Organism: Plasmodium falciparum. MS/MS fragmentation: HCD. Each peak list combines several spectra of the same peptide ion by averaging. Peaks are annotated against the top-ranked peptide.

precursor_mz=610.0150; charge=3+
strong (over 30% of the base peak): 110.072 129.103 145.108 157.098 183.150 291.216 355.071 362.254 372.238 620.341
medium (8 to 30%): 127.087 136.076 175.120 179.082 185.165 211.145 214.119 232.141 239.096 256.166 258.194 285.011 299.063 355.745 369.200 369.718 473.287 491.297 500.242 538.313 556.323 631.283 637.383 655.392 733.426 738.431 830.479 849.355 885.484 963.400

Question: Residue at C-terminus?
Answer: It is lysine (K).

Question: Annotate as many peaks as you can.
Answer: 291.216 y1 | 362.254 y2 | 145.108 whole tag | 372.238 b2 | 620.341 y4 | 830.479 y6 | 491.297 y3 | 556.323 b4 | 738.431 b6-H2O | 538.313 b4-H2O | 258.194 b1 | 733.426 y5 | 655.392 b5 | 637.383 b5-H2O | 885.484 b7 | 473.287 y3-H2O

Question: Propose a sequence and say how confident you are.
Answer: (+144.10)-LNPSVTEIPLEEAK(+144.10)
Posterior probability: 99%